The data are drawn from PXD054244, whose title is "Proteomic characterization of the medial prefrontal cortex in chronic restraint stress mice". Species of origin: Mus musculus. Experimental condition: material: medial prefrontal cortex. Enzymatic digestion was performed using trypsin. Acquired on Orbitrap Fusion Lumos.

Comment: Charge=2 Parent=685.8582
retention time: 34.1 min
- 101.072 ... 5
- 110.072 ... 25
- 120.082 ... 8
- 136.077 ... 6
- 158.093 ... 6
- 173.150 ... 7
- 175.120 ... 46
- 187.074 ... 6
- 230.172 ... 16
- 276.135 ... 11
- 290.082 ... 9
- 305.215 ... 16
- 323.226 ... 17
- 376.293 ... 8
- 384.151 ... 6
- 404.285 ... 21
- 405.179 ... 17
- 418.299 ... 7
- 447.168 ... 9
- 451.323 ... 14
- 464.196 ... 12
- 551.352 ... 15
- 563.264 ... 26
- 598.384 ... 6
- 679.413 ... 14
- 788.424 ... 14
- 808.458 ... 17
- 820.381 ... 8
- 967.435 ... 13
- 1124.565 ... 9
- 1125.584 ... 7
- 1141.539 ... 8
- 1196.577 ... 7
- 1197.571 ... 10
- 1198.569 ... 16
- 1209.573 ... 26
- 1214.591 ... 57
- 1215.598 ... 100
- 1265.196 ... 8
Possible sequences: {"(+304.21)-VFQEVC(+57.02)ER": "confident, 99%"}
Chemical formula: C53[13C]7H96N14[15N]2O18S
Monoisotopic mass: 1369.6985 Da
Precursor mass error: +2.5 ppm
Matched intensity: 37%
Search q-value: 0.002
Organism: Mus musculus
Observed mass: 1369.702 Da
Fragment ions: y1 at 175.120, y3 at 464.196, y4 at 563.264, y7 at 967.435, b1 at 404.285, b2 at 551.352, b3 at 679.413, b4 at 808.458, y1-17 at 158.093, y3-17 at 447.168, a1 at 376.293, int(FQE) at 405.179, Q immonium at 101.072, F immonium at 120.082, cleaved tag at 305.215